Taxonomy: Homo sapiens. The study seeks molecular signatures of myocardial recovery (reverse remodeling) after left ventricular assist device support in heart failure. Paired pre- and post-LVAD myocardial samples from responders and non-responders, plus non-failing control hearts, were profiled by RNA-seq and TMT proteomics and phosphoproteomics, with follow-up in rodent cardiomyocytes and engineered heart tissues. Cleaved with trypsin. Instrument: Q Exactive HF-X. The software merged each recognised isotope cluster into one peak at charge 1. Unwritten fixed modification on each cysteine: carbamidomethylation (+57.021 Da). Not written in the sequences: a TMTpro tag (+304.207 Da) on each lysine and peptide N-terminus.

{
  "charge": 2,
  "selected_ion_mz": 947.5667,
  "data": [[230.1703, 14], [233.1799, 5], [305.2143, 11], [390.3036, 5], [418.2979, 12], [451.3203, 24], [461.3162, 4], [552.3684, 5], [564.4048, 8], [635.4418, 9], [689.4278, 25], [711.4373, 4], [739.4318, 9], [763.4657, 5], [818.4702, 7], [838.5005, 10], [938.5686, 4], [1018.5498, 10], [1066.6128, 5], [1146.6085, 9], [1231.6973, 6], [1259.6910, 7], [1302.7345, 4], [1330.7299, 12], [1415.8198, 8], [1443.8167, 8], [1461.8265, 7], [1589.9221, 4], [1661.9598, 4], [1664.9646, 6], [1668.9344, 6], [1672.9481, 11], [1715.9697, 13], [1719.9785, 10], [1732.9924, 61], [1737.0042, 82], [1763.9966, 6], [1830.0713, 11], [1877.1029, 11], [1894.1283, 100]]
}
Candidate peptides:
1) RLDEAEQLALK 50%
2) RLDEAEQIALK 50%
I/L variants: identical fragment masses.
Measured neutral mass: 1893.119 Da
Peak labels for the leading candidate: whole tag 305.2143 | y1 451.3203 | b1 461.3162 | y2 564.4048 | y3 635.4418 | b3 689.4278 | b4 818.4702 | precursor-H2O++ 938.5686 | b6 1018.5498 | b7 1146.6085 | a8 1231.6973 | b8 1259.6910 | y9-H2O 1302.7345 | b9 1330.7299 | y10-H2O 1415.8198 | b10 1443.8167 | precursor 1894.1283